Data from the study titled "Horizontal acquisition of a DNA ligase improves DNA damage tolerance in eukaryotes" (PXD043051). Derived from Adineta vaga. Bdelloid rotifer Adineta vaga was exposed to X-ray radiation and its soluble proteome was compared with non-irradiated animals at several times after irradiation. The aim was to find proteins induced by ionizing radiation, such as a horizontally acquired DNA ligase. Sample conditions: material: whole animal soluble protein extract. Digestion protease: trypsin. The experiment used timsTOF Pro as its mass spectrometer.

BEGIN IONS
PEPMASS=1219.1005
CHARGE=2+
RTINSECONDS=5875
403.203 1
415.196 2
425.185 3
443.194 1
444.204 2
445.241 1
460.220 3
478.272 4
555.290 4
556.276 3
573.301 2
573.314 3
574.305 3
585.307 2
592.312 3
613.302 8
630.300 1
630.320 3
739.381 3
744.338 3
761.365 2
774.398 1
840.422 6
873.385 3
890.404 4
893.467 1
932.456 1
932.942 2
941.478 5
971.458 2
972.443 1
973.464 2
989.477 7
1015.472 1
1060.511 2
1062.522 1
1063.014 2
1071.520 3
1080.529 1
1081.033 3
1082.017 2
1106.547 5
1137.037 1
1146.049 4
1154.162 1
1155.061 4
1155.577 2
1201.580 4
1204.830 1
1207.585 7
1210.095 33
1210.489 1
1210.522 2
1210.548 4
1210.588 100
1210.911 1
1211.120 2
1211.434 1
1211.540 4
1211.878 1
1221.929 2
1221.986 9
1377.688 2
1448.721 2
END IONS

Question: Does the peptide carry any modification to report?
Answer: Nope.

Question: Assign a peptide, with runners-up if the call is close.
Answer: QPSFLGMEVAGIHETTFNSIMK (prob. 0.99)

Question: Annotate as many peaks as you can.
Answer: 1210.59 -> prec-NH3 2+, 1210.10 -> prec-H2O 2+, 613.30 -> b6-NH3, 1207.59 -> y10, 989.48 -> b9, 840.42 -> y7, 941.48 -> y8, 1106.55 -> y20 2+, 1146.05 -> b21 2+, 890.40 -> b8, 555.29 -> b5-H2O, 478.27 -> y4, 1155.06 -> y21 2+, 873.39 -> b8-NH3, 739.38 -> y6, 592.31 -> y5, 460.22 -> b4, 744.34 -> b7-NH3, 630.32 -> b6, 574.31 -> y5-H2O, 556.28 -> b5-NH3, 1081.03 -> b20 2+ 13C, 1071.52 -> b20-H2O 2+, 1448.72 -> y13, 1060.51 -> b10, 1063.01 -> y19 2+, 971.46 -> b9-H2O, 761.37 -> b7, 573.30 -> b5, 932.94 -> y17 2+, 1377.69 -> y12, 445.24 -> internal PSFL, 443.19 -> b4-NH3, 774.40 -> y14 2+, 972.44 -> b9-NH3, 1137.04 -> b21-H2O 2+, 1080.53 -> b20 2+, 1015.47 -> b19-NH3 2+